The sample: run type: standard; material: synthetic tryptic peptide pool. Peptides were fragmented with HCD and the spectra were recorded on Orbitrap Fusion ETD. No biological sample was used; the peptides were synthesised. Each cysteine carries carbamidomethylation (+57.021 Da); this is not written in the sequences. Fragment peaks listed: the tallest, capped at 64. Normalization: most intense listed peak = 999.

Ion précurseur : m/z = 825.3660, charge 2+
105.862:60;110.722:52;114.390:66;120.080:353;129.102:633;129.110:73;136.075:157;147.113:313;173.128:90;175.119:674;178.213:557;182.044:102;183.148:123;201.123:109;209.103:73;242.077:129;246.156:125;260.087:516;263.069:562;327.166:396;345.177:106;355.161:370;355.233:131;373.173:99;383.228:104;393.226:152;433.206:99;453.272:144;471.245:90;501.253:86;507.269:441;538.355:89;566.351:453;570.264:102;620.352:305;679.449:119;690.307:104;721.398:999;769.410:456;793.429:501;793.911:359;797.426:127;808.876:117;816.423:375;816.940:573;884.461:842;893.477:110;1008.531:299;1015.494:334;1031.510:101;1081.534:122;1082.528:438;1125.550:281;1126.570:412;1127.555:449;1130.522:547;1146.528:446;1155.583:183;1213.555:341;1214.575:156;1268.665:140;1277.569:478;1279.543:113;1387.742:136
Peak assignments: [(175.119, "y(1)"), (246.156, "y(2)"), (393.226, "y(3)"), (507.269, "y(4)"), (620.352, "y(5)"), (721.398, "y(6)"), (884.461, "y(7)"), (1015.494, "y(8)"), (1130.522, "y(9)"), (1277.569, "y(10)"), (260.087, "b(3)"), (373.173, "b(4)"), (1213.555, "y(10)-CH4SO"), (242.077, "b(3)-H2O"), (355.161, "b(4)-H2O"), (345.177, "a(4)"), (120.080, "immonium F"), (129.110, "immonium R"), (136.075, "immonium Y"), (1214.575, "y(10)-CH4SO iso1")]
Best candidate: GDSLM[+15.9949]DMYTLNFAR
Match confidence: moderate, 70%
Could also be: GDSLMDM[+15.9949]YTLNFAR - very low, 30%
Precursor neutral mass: 1648.717 Da